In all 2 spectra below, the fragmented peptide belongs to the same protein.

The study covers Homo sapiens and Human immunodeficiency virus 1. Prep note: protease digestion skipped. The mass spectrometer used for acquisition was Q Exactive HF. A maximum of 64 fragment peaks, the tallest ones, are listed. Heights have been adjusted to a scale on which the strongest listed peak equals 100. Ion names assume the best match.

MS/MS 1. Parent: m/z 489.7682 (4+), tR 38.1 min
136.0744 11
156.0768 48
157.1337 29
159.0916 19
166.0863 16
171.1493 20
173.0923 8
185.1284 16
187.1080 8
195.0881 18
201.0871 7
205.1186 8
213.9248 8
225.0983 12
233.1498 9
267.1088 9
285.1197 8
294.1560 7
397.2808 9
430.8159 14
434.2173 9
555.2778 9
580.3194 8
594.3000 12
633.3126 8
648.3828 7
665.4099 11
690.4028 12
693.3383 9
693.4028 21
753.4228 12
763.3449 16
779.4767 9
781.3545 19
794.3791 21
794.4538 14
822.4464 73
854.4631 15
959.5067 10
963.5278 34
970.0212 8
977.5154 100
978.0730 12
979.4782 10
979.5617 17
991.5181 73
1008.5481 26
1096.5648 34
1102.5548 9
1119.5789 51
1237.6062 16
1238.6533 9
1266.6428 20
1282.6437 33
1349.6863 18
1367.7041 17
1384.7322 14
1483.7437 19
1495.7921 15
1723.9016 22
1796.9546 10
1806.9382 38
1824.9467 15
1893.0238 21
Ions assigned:
mz,ion
233.1498,y2
690.4028,y6
195.0881,b2
294.1560,b3
854.4631,b7
991.5181,b8
1119.5789,b9
1266.6428,b10
1367.7041,b11
1495.7921,b12
1723.9016,b14
1824.9467,b15
1102.5548,b9-NH3
1349.6863,b11-H2O
1806.9382,b15-H2O
963.5278,a8
1238.6533,a10
1796.9546,a15
Peptide matches:
1. HGVKFREHQFTKIDTI	0.99

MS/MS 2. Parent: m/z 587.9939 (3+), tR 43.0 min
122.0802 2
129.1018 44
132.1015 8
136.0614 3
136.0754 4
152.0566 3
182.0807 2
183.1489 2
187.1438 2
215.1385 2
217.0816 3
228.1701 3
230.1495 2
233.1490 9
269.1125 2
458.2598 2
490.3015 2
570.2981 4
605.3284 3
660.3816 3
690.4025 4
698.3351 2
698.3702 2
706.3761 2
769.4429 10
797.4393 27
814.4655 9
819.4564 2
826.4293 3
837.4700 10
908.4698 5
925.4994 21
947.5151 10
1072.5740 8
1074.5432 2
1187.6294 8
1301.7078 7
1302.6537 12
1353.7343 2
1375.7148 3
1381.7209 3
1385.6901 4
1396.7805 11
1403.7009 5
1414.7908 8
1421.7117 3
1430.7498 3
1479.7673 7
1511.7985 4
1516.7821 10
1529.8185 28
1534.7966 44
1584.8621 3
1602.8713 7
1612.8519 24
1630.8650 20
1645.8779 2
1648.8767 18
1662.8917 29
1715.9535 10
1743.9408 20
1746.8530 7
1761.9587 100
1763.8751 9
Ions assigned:
mz,ion
132.1015,y1
233.1490,y2
690.4025,y6
837.4700,y7
1534.7966,y12
1662.8917,y13
228.1701,b2
660.3816,b5
797.4393,b6
925.4994,b7
1072.5740,b8
1301.7078,b10
1414.7908,b11
1529.8185,b12
1630.8650,b13
215.1385,y2-H2O
819.4564,y7-H2O
947.5151,y8-H2O
1516.7821,y12-H2O
1645.8779,y13-NH3
908.4698,b7-NH3
1396.7805,b11-H2O
1511.7985,b12-H2O
1612.8519,b13-H2O
769.4429,a6
1602.8713,a13
1761.9587,precursor
217.0816,internal-DT
230.1495,internal-TK
458.2598,internal-TKID
490.3015,internal-FTKI
Peptide matches:
1. VKFREHQFTKIDTI	0.99

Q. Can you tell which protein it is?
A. Ephrin type-A receptor 3 (EPHA3, P29320, Homo sapiens).

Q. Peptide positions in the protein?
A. HGVKFREHQFTKIDTI (131-146), VKFREHQFTKIDTI (133-146).

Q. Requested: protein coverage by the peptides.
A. Covered residues: 16/983 (2%).